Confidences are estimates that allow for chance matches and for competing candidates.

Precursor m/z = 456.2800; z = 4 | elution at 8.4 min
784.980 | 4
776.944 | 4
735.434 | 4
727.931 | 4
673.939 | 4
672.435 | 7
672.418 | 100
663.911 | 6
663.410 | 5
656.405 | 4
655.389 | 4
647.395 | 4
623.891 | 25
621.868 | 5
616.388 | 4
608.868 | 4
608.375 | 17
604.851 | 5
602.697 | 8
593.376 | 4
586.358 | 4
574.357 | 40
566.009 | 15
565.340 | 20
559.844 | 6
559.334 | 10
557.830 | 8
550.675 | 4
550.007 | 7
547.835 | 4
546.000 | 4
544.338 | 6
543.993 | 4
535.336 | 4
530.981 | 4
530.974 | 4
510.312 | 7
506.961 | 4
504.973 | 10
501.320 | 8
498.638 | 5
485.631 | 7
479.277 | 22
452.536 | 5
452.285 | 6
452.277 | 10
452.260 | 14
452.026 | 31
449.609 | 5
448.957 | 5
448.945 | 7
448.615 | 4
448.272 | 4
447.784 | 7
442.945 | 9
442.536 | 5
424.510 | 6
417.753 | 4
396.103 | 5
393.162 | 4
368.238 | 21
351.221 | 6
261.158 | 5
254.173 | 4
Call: RPPQPVKGRVVRASFK
Certainty: 90%
Formula: C82H140N28O19 | Error: +3.3 ppm | Bonds covered: 6 of 15 | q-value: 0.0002 | From protein: Carbonic anhydrase 3 (Ca3, P16015) | Organism: Mus musculus | Precursor neutral mass: 1821.091 Da | Residues the ladder does not order: R1-P2, P3-Q4, G8-F15
Marked peaks:
* 510.31 = y9²⁺
* 574.36 = y10²⁺
* 623.89 = y11²⁺
* 672.42 = y12²⁺
* 448.62 = y12³⁺
* 784.98 = y14²⁺
* 479.28 = b4
* 559.33 = b15³⁺
* 663.41 = y12-H2O²⁺
* 663.91 = y12-NH3²⁺
* 727.93 = y13-NH3²⁺
* 452.03 = precursor-NH3⁴⁺
* 452.28 = precursor-NH3⁴⁺ M+1

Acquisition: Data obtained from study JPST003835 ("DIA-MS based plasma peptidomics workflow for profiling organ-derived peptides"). The specimen is from Mus musculus. Sample details: material: liver; extract: endogenous peptide extract. Enzyme field: none; sample not digested. The peptides were measured on timsTOF HT.